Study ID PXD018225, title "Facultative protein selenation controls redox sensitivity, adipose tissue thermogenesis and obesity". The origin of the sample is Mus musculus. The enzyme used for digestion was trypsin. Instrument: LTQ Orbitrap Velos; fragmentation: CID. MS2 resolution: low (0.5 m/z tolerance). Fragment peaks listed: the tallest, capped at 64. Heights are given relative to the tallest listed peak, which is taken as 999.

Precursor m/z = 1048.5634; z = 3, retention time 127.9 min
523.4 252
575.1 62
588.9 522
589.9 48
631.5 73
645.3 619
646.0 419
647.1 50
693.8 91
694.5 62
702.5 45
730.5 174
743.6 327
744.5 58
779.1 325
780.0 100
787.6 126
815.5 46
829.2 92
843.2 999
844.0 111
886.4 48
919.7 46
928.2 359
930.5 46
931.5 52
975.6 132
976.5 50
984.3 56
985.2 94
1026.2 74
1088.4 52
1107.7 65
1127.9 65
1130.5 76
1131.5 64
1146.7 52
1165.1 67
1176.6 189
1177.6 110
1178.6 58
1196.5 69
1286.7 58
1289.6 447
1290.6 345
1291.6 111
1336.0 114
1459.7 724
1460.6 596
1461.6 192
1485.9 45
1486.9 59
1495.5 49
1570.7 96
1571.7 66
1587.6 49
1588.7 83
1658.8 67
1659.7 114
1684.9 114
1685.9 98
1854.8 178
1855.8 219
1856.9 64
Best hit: (tmt)-K(tmt)QNSEMIPVAQPSVMDDIEVWLR
Match confidence: confident
Mods: a TMT 6/10/11-plex tag on the N-terminus and a TMT 6/10/11-plex tag on K1
Theoretical neutral mass: 3142.6561 Da
Explained intensity: 71%
Backbone bonds with an ion: 9 of 22
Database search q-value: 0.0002
Source protein: TOM1-like protein 2 (Tom1l2, Q5SRX1)
Position in protein: 421-443
Observed mass: 3142.668 Da
Order not shown by the fragments: K1-I7, P12-D16, E19-V20, W21-R23
Peak labels: 843.2 [b11++]; 1459.7 [y12+]; 645.3 [b7++]; 1460.6 [y12+ isotope]; 588.9 [b6++ or y9++]; 1289.6 [b7+]; 928.2 [y16++]; 1290.6 [b7+ isotope]; 743.6 [b9++]; 779.1 [b10++]; 523.4 [b5++ or y8++]; 1855.8 [y16+ isotope]; 1176.6 [y9+ or b6+]; 1854.8 [y16+]; 730.5 [y12++]; 975.6 [b14-H2O++ or y17-H2O++]; 1336.0 [b20++]; 1684.9 [b11+]; 1685.9 [b11+ isotope]; 1570.7 [y13-NH3+]; 693.8 [b8++]; 1658.8 [y14+]; 1165.1 [b17++]; 1571.7 [y13-NH3+ isotope]; 1107.7 [b16++]; 1587.6 [y13+]; 815.5 [y6+]; 930.5 [y7+]; 702.5 [y5+]